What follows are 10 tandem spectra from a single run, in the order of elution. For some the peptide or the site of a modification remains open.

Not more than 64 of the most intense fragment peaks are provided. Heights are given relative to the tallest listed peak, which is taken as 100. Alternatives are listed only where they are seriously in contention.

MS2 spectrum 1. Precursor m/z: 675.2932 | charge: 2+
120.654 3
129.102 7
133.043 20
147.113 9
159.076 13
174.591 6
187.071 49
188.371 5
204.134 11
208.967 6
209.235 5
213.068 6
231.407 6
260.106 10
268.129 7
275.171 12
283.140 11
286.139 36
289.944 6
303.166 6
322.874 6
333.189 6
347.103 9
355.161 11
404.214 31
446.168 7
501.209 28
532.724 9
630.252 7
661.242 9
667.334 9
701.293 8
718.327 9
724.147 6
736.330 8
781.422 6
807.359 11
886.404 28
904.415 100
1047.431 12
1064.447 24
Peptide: GEVC[Carbamidomethyl]PANW[Dioxidation]EAGK
Confidence: probable, 90%
Peak assignments: [(904.42, "y8"), (187.07, "b2"), (286.14, "b3"), (404.21, "y4"), (886.40, "y8-18"), (501.21, "internal PANW[Dioxidation]"), (1064.45, "y9"), (133.04, "Imm-C(cam)"), (159.08, "a2"), (275.17, "y3"), (283.14, "internal PAN"), (807.36, "y7"), (204.13, "y2"), (260.11, "internal VC[Carbamidomethyl]"), (147.11, "y1"), (532.72, "y9^2+"), (736.33, "y6"), (701.29, "internal PANW[Dioxidation]EA"), (630.25, "internal PANW[Dioxidation]E"), (446.17, "b4"), (268.13, "b3-18"), (129.10, "y1-18")]

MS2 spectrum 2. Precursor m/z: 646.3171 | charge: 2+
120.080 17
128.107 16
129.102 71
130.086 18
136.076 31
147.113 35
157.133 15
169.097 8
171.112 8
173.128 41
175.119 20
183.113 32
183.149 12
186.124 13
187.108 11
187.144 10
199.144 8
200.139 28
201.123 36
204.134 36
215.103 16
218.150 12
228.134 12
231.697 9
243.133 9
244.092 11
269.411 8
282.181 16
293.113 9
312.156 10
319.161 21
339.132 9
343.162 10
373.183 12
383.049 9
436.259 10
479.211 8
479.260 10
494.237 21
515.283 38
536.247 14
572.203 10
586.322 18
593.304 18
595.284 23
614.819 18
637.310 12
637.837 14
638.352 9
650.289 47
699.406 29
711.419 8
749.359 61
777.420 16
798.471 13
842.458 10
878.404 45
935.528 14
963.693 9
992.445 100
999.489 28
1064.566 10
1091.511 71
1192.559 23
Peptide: VTVNEVNYTD[Dehydrated]R
Confidence: uncertain, 60%
Alternatives: VTVNEVNYT[Dehydrated]DR - outside chance, 25%
Peak assignments (best match): [(992.45, "y8"), (1091.51, "y9"), (749.36, "y6"), (650.29, "y5"), (878.40, "y7"), (173.13, "a2"), (201.12, "b2"), (183.11, "b2-18"), (136.08, "Imm-Y"), (1192.56, "y10"), (175.12, "y1"), (282.18, "b3-18"), (536.25, "y4"), (637.31, "p-18^2+"), (373.18, "y3"), (244.09, "internal NE"), (343.16, "internal VNE")]

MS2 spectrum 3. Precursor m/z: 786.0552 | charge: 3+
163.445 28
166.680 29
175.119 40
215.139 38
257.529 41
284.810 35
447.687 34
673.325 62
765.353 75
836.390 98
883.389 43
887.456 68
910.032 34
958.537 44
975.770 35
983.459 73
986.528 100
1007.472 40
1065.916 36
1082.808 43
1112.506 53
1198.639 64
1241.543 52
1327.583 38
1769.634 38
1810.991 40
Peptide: RTSGAAELTVKEEFAYSPQDR picked at isotope +1
Confidence: probable, 90%
Peak assignments: [(986.53, "b10"), (836.39, "y7"), (765.35, "y6"), (983.46, "y8"), (887.46, "b9"), (673.33, "b7"), (1112.51, "y9"), (1241.54, "y10"), (958.54, "a10"), (175.12, "y1"), (215.14, "internal LT")]

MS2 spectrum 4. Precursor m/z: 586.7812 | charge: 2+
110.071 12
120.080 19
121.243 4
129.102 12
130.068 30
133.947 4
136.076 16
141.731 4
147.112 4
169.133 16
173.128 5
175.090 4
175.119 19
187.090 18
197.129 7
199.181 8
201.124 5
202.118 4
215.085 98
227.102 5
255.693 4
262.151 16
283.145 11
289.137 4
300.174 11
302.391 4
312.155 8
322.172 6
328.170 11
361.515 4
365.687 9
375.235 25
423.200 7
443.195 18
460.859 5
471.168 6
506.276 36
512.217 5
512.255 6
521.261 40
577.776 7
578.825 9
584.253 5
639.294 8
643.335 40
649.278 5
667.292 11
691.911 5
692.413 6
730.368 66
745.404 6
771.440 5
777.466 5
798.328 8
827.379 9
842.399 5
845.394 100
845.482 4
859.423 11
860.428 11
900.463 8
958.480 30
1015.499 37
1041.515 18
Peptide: [Delta:H(2)C(2)]-MGIDSHMISR
Confidence: favoured, 80%
Peak assignments: [(845.39, "y7"), (215.09, "b2"), (730.37, "y6"), (643.34, "y5"), (1015.50, "y9"), (506.28, "y4"), (130.07, "a1"), (958.48, "y8"), (375.24, "y3"), (175.12, "y1"), (443.20, "b4"), (187.09, "a2"), (262.15, "y2"), (110.07, "Imm-H"), (667.29, "b6"), (300.17, "a3"), (328.17, "b3"), (827.38, "y7-18"), (365.69, "y6^2+"), (798.33, "b7"), (639.29, "a6"), (423.20, "y7^2+"), (577.78, "p-18^2+"), (471.17, "internal DSHM"), (322.17, "y5^2+"), (173.13, "internal IS-28"), (512.22, "b5-18"), (649.28, "b6-18"), (201.12, "internal IS")]

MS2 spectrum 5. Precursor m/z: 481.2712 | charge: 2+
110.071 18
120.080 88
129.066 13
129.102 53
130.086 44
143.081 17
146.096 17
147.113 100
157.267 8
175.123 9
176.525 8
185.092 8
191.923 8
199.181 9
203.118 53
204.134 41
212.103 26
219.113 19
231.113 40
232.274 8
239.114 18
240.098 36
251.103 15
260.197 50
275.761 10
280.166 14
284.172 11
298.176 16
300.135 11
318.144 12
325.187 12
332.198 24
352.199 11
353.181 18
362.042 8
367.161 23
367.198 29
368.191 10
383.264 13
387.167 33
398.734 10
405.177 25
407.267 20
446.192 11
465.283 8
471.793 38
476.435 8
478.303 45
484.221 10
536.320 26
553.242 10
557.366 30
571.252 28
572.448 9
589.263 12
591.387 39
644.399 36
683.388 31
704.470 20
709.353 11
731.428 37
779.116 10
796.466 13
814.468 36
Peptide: [Delta:H(2)C(2)]-FGSSPSLIK
Confidence: outside chance, 30%
Peak assignments: [(147.11, "y1"), (120.08, "Imm-F"), (129.10, "y1-18"), (203.12, "a2"), (260.20, "y2"), (130.09, "y1-17"), (231.11, "b2"), (731.43, "y7"), (644.40, "y6"), (387.17, "b4-18"), (557.37, "y5"), (571.25, "b6-18"), (405.18, "b4"), (146.10, "a1"), (298.18, "internal PSL"), (280.17, "internal PSL-18"), (589.26, "b6"), (318.14, "b3"), (300.14, "b3-18"), (484.22, "b5-18"), (185.09, "internal SP")]

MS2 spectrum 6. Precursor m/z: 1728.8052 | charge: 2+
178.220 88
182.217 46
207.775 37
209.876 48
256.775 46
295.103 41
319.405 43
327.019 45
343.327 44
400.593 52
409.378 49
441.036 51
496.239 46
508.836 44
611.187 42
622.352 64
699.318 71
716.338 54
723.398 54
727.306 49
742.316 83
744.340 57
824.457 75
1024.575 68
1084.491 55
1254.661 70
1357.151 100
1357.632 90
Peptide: IGNC[Carbamidomethyl]AEVPGWASQN[Deamidated]GGTTGGGSAAETTVTTYAQLK picked at isotope +1
Confidence: uncertain, 55%
Peak assignments: [(824.46, "y7"), (1254.66, "y11"), (1024.58, "y9"), (622.35, "y5"), (744.34, "b7"), (1084.49, "b10"), (716.34, "a7"), (723.40, "y6"), (727.31, "b7-17")]

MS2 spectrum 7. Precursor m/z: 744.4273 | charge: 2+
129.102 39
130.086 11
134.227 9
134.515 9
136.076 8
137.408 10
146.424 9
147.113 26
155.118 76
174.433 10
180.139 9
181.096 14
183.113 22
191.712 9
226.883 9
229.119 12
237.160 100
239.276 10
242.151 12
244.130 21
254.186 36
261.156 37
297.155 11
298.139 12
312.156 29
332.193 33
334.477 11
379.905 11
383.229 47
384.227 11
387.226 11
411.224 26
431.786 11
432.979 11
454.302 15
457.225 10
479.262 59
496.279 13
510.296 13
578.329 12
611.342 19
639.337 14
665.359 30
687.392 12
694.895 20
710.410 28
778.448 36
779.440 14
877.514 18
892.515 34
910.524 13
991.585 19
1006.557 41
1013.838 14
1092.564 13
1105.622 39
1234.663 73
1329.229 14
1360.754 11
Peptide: [Delta:H(2)C(2)]-VKEVEVLSVFANK
Confidence: probable, 85%
Peak assignments: [(237.16, "b2-17"), (1234.66, "y11"), (479.26, "y4"), (383.23, "b3"), (1006.56, "y9"), (129.10, "y1-18"), (1105.62, "y10"), (261.16, "y2"), (778.45, "y7"), (254.19, "b2"), (892.52, "b8-18"), (332.19, "y3"), (665.36, "y6"), (710.41, "b6"), (147.11, "y1"), (244.13, "y2-17"), (991.59, "b9-18"), (611.34, "b5"), (877.51, "y8"), (910.52, "b8"), (229.12, "internal EV"), (578.33, "y5"), (130.09, "y1-17")]

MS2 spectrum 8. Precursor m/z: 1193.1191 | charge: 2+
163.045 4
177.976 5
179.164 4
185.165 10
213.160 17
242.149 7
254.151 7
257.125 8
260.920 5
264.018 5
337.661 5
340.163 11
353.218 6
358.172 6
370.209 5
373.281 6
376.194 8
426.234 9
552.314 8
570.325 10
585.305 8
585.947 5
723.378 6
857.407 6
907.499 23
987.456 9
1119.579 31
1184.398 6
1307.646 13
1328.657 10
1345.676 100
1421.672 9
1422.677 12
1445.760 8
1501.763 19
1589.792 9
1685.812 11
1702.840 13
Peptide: VIQQTINSGVPEPDLAYAISNR
Confidence: probable, 90%
Peak assignments: [(1345.68, "y12"), (1119.58, "y10"), (907.50, "y8"), (1501.76, "y14"), (213.16, "b2"), (1702.84, "y16"), (340.16, "internal QQT-18"), (1685.81, "y16-17"), (1328.66, "y12-17"), (185.17, "a2"), (570.33, "b5"), (376.19, "y3"), (257.13, "internal QQ"), (552.31, "b5-18"), (242.15, "internal IQ"), (254.15, "internal GVP"), (723.38, "y6"), (358.17, "internal QQT"), (370.21, "internal IQQ")]

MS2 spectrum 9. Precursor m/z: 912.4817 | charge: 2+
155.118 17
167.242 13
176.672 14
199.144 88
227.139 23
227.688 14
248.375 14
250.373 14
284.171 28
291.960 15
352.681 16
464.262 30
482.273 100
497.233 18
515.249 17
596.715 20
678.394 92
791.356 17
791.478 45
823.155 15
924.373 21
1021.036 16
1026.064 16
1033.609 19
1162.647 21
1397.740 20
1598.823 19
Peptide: [Delta:H(2)C(2)]-TVSNSFEEILPVPTHK
Confidence: probable, 90%
Peak assignments: [(482.27, "y4"), (678.39, "y6"), (199.14, "a2"), (791.48, "y7"), (464.26, "y4-18"), (284.17, "y2"), (227.14, "b2"), (1162.65, "y10"), (1033.61, "y9"), (497.23, "b5-18"), (515.25, "b5"), (791.36, "b7")]

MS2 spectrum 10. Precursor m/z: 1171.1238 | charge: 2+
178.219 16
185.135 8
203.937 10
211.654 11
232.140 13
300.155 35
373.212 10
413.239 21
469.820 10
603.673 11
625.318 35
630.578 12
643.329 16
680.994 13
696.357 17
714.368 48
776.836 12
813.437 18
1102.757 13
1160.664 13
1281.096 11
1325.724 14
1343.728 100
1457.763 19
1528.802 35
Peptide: [Acetyl]-TGVLTEAVANPSATGINTSALVGR
Confidence: uncertain, 40%
Peak assignments: [(1343.73, "y14"), (714.37, "b7"), (625.32, "b6-18"), (1528.80, "y16"), (300.16, "b3"), (413.24, "b4"), (1457.76, "y15"), (813.44, "b8"), (696.36, "b7-18"), (643.33, "b6"), (1325.72, "y14-18"), (232.14, "y2")]

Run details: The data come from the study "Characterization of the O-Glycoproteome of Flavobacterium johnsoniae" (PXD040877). The analysed material came from Flavobacterium johnsoniae UW101. The sample: strain: UW101; extract: SDS-PAGE gel bands, trypsin digest. Protein cleavage by trypsin. Acquisition instrument: Orbitrap Fusion Lumos.